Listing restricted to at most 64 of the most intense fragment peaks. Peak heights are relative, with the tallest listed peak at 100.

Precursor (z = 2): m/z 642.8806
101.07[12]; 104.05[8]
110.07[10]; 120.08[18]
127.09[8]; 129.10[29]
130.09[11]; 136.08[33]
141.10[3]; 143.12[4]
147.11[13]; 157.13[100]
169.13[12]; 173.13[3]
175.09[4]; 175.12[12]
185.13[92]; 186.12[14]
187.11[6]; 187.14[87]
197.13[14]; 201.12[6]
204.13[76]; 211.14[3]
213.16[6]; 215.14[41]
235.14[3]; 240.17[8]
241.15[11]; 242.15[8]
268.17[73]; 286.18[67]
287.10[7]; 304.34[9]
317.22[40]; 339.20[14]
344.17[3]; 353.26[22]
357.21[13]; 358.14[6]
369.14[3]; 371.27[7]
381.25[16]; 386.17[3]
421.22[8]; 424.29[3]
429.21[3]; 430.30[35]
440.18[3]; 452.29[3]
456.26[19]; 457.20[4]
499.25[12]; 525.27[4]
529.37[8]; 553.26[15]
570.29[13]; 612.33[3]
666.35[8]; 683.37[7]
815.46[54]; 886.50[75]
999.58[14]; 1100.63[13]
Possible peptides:
- ALTLAGNDVLIGK (high)
Molecular formula: C57H101N15O18
Bond coverage: 9 of 12
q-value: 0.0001
Order taken from the database: A1-L2, G6-D8
Assigned peaks: 157.13 = a2; 185.13 = b2; 187.14 = int LT-CO; 204.13 = y2; 886.50 = y9; 268.17 = b3-H2O; 286.18 = b3; 815.46 = y8; 215.14 = int LT; 317.22 = y3; 430.30 = y4; 129.10 = y1-H2O; 381.25 = b4-H2O; 197.13 = int LT-H2O; 999.58 = y10; 186.12 = y2-H2O; 147.11 = y1; 1100.63 = y11; 130.09 = y1-NH3; 529.37 = y5; 242.15 = int LAG; 287.10 = int GND; 358.14 = int AGND; 187.11 = y2-NH3; 213.16 = int VL; 452.29 = b5-H2O; 386.17 = int GNDV

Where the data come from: The protease here was trypsin. Instrument = Q Exactive.